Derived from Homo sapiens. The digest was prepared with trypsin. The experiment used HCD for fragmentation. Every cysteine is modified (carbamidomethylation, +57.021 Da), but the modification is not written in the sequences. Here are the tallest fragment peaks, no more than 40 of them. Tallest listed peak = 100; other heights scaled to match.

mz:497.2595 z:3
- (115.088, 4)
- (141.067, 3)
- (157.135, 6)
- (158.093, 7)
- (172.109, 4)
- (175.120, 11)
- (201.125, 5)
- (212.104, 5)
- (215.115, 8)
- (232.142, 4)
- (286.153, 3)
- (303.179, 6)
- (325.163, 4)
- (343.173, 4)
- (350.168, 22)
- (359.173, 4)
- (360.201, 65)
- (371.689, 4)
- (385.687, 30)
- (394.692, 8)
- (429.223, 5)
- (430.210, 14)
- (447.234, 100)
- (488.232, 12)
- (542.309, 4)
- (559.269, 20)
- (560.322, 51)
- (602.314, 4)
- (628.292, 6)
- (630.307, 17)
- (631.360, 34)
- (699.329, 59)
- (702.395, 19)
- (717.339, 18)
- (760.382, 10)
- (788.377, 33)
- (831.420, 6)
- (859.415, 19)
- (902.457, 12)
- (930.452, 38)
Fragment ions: y1 +R at 175.120, y2 +G at 232.142, y3 +A at 303.179, y4 +G at 360.201, y5 +S at 447.234, y6 +I at 560.322, y7 +A at 631.360, y8 +A at 702.395, b2 +RE at 286.153, b4 +MA at 488.232, b5 +A at 559.269, b6 +A at 630.307, b7 +S at 717.339, b7++ at 359.173, b8 +A at 788.377, b8++ at 394.692, b9 +A at 859.415, b9++ at 430.210, b10 +A at 930.452, y1-NH3 at 158.093, y2-NH3 at 215.115, y4-NH3 at 343.173, y5-H2O at 429.223, y6-H2O at 542.309, b7-H2O at 699.329, b7-H2O++ at 350.168, b8-H2O++ at 385.687, a6 at 602.314, a8 at 760.382, a9 at 831.420, a10 at 902.457, int. IS at 201.125
Candidates:
  REMAAASAAAISGAGR [99%]
Monoisotopic mass: 1488.7467 Da
Protein: Kinesin-like protein KIF22 (KIF22, Q14807)
Location: 12-27
Protein's organism: Homo sapiens
Order taken from the database: R1-E2, M3-A4